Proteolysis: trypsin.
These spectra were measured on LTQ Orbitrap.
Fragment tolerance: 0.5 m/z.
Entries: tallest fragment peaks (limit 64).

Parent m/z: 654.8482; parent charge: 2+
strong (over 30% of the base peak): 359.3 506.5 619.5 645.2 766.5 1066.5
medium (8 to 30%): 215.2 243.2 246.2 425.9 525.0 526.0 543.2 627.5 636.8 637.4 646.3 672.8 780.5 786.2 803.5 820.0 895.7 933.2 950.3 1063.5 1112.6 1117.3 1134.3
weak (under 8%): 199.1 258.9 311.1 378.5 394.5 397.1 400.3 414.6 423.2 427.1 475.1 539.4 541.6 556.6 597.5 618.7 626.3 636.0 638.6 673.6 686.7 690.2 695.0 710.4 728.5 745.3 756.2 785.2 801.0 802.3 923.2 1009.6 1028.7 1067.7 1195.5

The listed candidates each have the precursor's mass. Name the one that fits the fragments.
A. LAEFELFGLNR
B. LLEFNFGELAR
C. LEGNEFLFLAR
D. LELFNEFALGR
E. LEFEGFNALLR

Candidate C, LEGNEFLFLAR. Matched b and y ions stand at 2 for A, 7 for B, 17 for C, 4 for D and 4 for E.

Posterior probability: 99%
Identified fragments:
- 215.2: a(2)
- 243.2: b(2)
- 246.2: y(2)
- 359.3: y(3)
- 397.1: b(4)-NH3
- 506.5: y(4)
- 543.2: b(5)
- 619.5: y(5)
- 690.2: b(6)
- 766.5: y(6)
- 803.5: b(7)
- 895.7: y(7)
- 950.3: b(8)
- 1009.6: y(8)
- 1063.5: b(9)
- 1066.5: y(9)
- 1195.5: y(10)